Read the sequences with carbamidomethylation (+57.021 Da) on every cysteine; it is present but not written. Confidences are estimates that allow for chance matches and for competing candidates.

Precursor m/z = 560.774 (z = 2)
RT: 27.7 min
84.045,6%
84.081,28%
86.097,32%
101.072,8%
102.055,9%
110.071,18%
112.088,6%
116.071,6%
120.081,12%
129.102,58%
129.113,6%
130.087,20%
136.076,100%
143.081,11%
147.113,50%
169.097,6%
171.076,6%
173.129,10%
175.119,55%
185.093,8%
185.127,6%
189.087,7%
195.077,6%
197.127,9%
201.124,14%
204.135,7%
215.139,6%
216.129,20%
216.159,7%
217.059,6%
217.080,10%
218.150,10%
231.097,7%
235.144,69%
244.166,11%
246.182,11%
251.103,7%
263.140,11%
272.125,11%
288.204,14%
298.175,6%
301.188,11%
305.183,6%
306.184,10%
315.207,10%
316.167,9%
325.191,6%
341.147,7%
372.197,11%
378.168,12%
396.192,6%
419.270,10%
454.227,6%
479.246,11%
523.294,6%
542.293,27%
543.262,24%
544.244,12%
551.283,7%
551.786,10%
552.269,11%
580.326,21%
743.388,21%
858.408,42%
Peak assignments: 175.12 [y1]; 580.33 [y5]; 743.39 [y6]; 372.20 [y6^2+]; 858.41 [y7]; 479.25 [y8^2+]; 263.14 [b2]; 378.17 [b3]; 235.14 [a2]; 552.27 [p-NH3^2+]; 84.08 [immonium K-NH3]; 112.09 [immonium R-NH3]; 129.11 [immonium R]; 136.08 [immonium Y]
Interpretation: YVDYGGYKR (0.99)
Modified residues: none | Calculated mass: 1119.5349 Da | Intensity explained: 40% | Bond coverage: 5 of 8 | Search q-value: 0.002 | Protein match: A-kinase anchor protein 1, mitochondrial (Akap1, O08715) | Residues: 747-755 | Taxon: Mus musculus | Residues the ladder does not order: G5-K8

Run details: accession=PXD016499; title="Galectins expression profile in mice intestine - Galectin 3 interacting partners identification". Source organism: Mus musculus. Experimental condition: strain: C57BL/6; material: jejunum enterocytes. The protease used was trypsin. Method used for fragmentation: HCD.